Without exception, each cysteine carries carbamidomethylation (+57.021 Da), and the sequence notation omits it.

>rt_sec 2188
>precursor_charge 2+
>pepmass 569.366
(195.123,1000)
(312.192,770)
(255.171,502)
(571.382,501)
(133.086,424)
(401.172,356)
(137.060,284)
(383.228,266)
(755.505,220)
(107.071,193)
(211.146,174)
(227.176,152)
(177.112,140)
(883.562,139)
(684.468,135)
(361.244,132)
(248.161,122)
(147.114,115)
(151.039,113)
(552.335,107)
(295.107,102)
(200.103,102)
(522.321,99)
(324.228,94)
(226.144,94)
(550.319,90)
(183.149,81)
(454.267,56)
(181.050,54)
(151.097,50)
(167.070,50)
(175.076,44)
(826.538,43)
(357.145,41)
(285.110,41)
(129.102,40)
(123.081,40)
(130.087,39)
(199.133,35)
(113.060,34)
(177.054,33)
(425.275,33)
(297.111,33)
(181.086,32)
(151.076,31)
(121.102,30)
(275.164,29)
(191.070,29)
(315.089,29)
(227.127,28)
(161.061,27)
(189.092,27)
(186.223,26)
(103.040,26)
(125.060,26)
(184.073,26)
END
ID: [Formyl]-LLGAALPLLTK (fairly confident)
Modified residues: formylation on the N-terminus | Formula: C54H96N12O14 | Cleavages seen: 8 of 10 | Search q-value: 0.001 | Protein: Myb-binding protein 1A (MYBBP1A, Q9BQG0) | Residues: 308-318 | Protein's organism: Homo sapiens | Measured neutral mass: 1136.717 Da | Order taken from the database: L1-L2, P7-L8
Fragment assignments: b3 312.192, b2 255.171, y5 571.382, b4 383.228, y7 755.505, LP internal 211.146, a2 227.176, y9 883.562, y6 684.468, y3 361.244, y2 248.161, y1 147.114, GAA internal 200.103, LPL internal 324.228, LP-CO internal 183.149, b5 454.267, y8 826.538, y1-H2O 129.102, y1-NH3 130.087, PLLT internal 425.275

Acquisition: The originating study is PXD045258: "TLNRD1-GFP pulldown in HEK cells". Biological source: Homo sapiens. Experimental condition: strain: HEK293T; material: cell lysate; genotype: transient expression of GFP-TLNRD1; treatment: GFP-TLNRD1 bait; medium: DMEM with 10% fetal bovine serum; extract: GFP-Trap pulldown. Protein digestion was performed with trypsin. Instrument used: Orbitrap Fusion Lumos. Fragmentation used: HCD.